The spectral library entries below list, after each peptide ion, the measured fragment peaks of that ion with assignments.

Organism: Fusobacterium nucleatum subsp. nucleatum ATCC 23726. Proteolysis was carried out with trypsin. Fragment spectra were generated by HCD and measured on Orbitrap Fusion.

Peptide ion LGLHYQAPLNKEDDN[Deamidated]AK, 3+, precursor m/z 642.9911
[
Masse 175.12 Int. 12
Masse 183.15 Int. 18
Masse 200.14 Int. 20 = y2-H2O+
Masse 207.11 Int. 62
Masse 211.14 Int. 17
Masse 218.15 Int. 100 = y2+
Masse 226.12 Int. 13
Masse 235.11 Int. 28
Masse 282.18 Int. 19 = internal APL
Masse 288.20 Int. 21
Masse 292.13 Int. 12
Masse 292.17 Int. 21
Masse 300.16 Int. 10
Masse 301.13 Int. 14
Masse 308.17 Int. 10 = internal GLH
Masse 329.18 Int. 10
Masse 333.18 Int. 11 = y3+
Masse 347.19 Int. 11
Masse 393.26 Int. 19 = a4+
Masse 421.26 Int. 16 = b4+
Masse 428.29 Int. 85
Masse 444.26 Int. 10
Masse 448.20 Int. 12 = y4+
Masse 500.23 Int. 13 = internal HYQA
Masse 563.23 Int. 13 = y5+
Masse 584.32 Int. 15 = b5+
Masse 611.35 Int. 45
Masse 624.41 Int. 10
Masse 670.33 Int. 14
Masse 692.28 Int. 29 = y6+
Masse 712.38 Int. 16 = b6+
Masse 755.42 Int. 11 = a7+
Masse 759.43 Int. 65
Masse 783.42 Int. 56 = b7+
Masse 790.43 Int. 12
Masse 820.37 Int. 15 = y7+
Masse 887.52 Int. 33
Masse 934.41 Int. 20 = y8+
Masse 1050.59 Int. 21
Masse 1144.55 Int. 15 = y10+
]
ID confidence: 0.99

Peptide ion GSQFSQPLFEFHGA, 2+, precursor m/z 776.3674
[
Masse 130.09 Int. 23
Masse 136.08 Int. 100
Masse 147.11 Int. 35
Masse 159.09 Int. 32
Masse 173.45 Int. 41
Masse 198.09 Int. 15
Masse 201.03 Int. 19
Masse 211.14 Int. 19
Masse 215.14 Int. 21
Masse 216.10 Int. 19
Masse 216.13 Int. 18
Masse 218.06 Int. 25
Masse 235.14 Int. 39
Masse 249.16 Int. 17
Masse 255.11 Int. 33 = b3-H2O+
Masse 258.15 Int. 20
Masse 263.14 Int. 17
Masse 273.12 Int. 31 = b3+
Masse 276.16 Int. 16
Masse 284.14 Int. 74 = y3+
Masse 285.14 Int. 25
Masse 315.20 Int. 56
Masse 377.18 Int. 29
Masse 389.24 Int. 17
Masse 396.17 Int. 15
Masse 420.19 Int. 16 = b4+
Masse 431.20 Int. 26 = y4+
Masse 487.26 Int. 32 = internal PLFE
Masse 560.25 Int. 18 = y5+
Masse 634.32 Int. 17 = internal PLFEF
Masse 707.31 Int. 21 = y6+
Masse 742.32 Int. 21
Masse 743.39 Int. 19
Masse 771.38 Int. 27 = internal PLFEFH
Masse 855.40 Int. 18
Masse 900.36 Int. 23
Masse 917.45 Int. 76 = y8+
Masse 929.49 Int. 17
Masse 1028.49 Int. 20 = y9-NH3+
Masse 1132.54 Int. 16 = y10+
]
ID confidence: 0.99

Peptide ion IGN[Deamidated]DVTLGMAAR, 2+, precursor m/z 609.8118
[
Masse 129.10 Int. 11
Masse 133.04 Int. 7
Masse 143.12 Int. 6 = a2+
Masse 147.11 Int. 11
Masse 171.11 Int. 7 = b2+
Masse 173.13 Int. 100
Masse 173.45 Int. 10
Masse 175.12 Int. 11 = y1+
Masse 199.18 Int. 23
Masse 201.12 Int. 97
Masse 227.18 Int. 7
Masse 228.13 Int. 7
Masse 257.16 Int. 13
Masse 258.11 Int. 8
Masse 258.15 Int. 15 = a3+
Masse 269.19 Int. 8
Masse 275.17 Int. 15
Masse 288.08 Int. 12 = internal GN[Deamidated]D
Masse 289.10 Int. 16
Masse 314.21 Int. 41 = internal VTL
Masse 357.18 Int. 11
Masse 359.16 Int. 8
Masse 374.24 Int. 19
Masse 396.19 Int. 6
Masse 418.14 Int. 22
Masse 503.28 Int. 11
Masse 505.26 Int. 32 = y5+
Masse 517.21 Int. 11
Masse 531.22 Int. 6
Masse 618.34 Int. 24 = y6+
Masse 631.34 Int. 31
Masse 719.39 Int. 52 = y7+
Masse 774.35 Int. 7
Masse 791.37 Int. 54
Masse 818.46 Int. 31 = y8+
Masse 904.46 Int. 35
Masse 933.48 Int. 12 = y9+
Masse 1017.54 Int. 11
Masse 1048.51 Int. 14 = y10+
Masse 1105.53 Int. 44 = y11+
]
ID confidence: 0.99